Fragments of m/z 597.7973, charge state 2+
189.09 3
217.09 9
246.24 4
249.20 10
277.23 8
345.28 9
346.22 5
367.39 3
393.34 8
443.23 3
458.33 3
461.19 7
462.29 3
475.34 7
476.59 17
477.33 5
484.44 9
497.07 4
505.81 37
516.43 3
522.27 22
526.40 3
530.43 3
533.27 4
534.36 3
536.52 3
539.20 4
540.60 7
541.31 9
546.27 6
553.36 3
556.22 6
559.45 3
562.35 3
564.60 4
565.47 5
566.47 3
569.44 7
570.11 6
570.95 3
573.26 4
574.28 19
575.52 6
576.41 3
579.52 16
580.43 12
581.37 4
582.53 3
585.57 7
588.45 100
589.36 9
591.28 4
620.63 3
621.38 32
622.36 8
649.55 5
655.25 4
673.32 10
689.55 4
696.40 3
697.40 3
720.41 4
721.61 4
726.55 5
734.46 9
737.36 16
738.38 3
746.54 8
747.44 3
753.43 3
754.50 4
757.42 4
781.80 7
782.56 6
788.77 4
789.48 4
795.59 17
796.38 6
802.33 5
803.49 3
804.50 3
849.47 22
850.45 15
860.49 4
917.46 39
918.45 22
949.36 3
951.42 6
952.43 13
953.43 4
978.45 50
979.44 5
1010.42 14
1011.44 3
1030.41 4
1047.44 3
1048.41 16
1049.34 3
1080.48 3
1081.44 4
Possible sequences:
  SEEDIVEFVK: 0.99
Modified residues: none
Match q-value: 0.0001
Precursor neutral mass: 1193.580 Da
Order taken from the database: S1-E2
Ion assignments: y2 246.24 | y3 393.34 | y4 522.27 | y5 621.38 | y6 734.46 | y7 849.47 | y8 978.45 | b2 217.09 | b4 461.19 | b5 574.28 | b6 673.32 | b7 802.33 | b8 949.36 | b9 1048.41 | b4-H2O 443.23 | b5-H2O 556.22 | b6-H2O 655.25 | b9-H2O 1030.41 | a2 189.09 | parent-H2O 2+ 588.45 | b4 13C 462.29 | y5 13C 622.36 | b7 13C 803.49 | y7 13C 850.45 | y8 13C 979.44 | b9 13C 1049.34

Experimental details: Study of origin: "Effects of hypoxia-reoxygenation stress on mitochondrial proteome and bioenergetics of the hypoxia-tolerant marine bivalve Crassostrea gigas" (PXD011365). Sample from Magallana gigas. The protease here was trypsin. Fragmentation technique: CID. MS2 resolution: low (0.5 m/z tolerance).